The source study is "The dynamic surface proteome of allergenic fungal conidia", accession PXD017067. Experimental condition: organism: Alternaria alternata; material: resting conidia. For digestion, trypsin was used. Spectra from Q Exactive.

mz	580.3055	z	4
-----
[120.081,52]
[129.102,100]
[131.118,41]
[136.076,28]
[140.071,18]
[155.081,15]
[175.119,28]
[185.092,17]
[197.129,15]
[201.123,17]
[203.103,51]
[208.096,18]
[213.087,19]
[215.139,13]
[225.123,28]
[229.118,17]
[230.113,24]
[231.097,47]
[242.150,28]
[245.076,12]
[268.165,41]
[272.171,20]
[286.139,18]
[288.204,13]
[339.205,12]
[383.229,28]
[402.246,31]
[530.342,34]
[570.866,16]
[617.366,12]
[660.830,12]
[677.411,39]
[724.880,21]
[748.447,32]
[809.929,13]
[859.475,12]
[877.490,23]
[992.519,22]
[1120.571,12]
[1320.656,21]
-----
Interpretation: LQTELDGLKAEQDEAFKNLR (confidence 0.99)
Intensity explained: 62%
Backbone bonds with an ion: 13 of 19
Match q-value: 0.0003
Precursor neutral mass: 2317.193 Da
Peaks accounted for: y1 175.12, y2 288.20, y3 402.25, y4 530.34, y5 677.41, y5++ 339.21, y6 748.45, y7 877.49, y8 992.52, y9 1120.57, y11 1320.66, y11++ 660.83, y12++ 724.88, y14++ 809.93, b2 242.15, y7-H2O 859.48, b2-NH3 225.12, int. LD-CO 201.12, int. TE-CO 203.10, int. TE-H2O 213.09, int. LD 229.12, int. QT 230.11, int. TE 231.10, int. DE 245.08, int. LDG 286.14, Imm-F 120.08